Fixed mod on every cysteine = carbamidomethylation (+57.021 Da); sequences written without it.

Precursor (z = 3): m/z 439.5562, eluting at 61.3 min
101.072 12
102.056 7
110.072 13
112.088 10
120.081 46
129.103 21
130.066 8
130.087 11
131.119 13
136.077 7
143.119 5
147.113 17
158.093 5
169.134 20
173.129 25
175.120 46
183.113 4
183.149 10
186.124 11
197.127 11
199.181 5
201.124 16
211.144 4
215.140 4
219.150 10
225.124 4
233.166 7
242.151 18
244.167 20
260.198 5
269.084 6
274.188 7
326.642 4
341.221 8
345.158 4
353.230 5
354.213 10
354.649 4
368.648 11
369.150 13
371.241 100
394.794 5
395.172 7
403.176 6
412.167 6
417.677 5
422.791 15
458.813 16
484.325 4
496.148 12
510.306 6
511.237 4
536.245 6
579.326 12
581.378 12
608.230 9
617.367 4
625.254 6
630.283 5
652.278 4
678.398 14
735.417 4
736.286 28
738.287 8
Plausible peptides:
* LQVVDQPLPVR + an iron(III) ion in place of three protons (+52.911 Da) (site open) [90%]
Protein: Fatty acid synthase (FASN, P49327)
Residues: 374-384
Species: Homo sapiens
Assigned peaks:
101.072 12 immonium Q
102.056 7 none
110.072 13 none
112.088 10 immonium R-NH3
120.081 46 none
129.103 21 none
130.066 8 none
130.087 11 none
131.119 13 none
136.077 7 none
143.119 5 none
147.113 17 none
158.093 5 y1-NH3+
169.134 20 none
173.129 25 none
175.120 46 y1+
183.113 4 none
183.149 10 none
186.124 11 y3++
197.127 11 none
199.181 5 none
201.124 16 none
211.144 4 none
215.140 4 none
219.150 10 none
225.124 4 b2-NH3+
233.166 7 none
242.151 18 b2+
244.167 20 none
260.198 5 none
269.084 6 none
274.188 7 y2+
326.642 4 none
341.221 8 b3+
345.158 4 none
353.230 5 y3-H2O+
354.213 10 y3-NH3+
354.649 4 none
368.648 11 none
369.150 13 none
371.241 100 y3+
394.794 5 none
395.172 7 none
403.176 6 none
412.167 6 none
417.677 5 none
422.791 15 none
458.813 16 none
484.325 4 y4+
496.148 12 none
510.306 6 none
511.237 4 none
536.245 6 none
579.326 12 none
581.378 12 y5+
608.230 9 b5+
617.367 4 none
625.254 6 none
630.283 5 none
652.278 4 none
678.398 14 none
735.417 4 none
736.286 28 b6+
738.287 8 none

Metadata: Organism: Homo sapiens. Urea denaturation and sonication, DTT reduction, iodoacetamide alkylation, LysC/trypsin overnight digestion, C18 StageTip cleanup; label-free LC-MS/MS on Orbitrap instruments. Experimental condition: time: 1 h; method: label-free. Enzyme used for proteolysis: trypsin. Acquired with HCD fragmentation.